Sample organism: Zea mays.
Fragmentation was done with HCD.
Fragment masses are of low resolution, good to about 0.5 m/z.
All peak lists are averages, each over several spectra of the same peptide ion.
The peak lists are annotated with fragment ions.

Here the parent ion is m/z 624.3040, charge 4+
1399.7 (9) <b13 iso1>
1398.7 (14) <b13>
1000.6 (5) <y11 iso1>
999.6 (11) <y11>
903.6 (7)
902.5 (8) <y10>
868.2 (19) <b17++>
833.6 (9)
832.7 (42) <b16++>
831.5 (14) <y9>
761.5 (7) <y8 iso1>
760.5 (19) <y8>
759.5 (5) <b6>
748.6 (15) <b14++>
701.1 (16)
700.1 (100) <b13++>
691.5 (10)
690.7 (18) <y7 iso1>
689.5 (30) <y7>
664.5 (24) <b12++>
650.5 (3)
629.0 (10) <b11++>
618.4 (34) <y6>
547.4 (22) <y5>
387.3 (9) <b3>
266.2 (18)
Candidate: KEEEDKPAAEEAAPPAAAAAAAEEK, almost certain
Modified residues: none; Chemical formula: C105H168N28O42; Cleavages seen: 12 of 24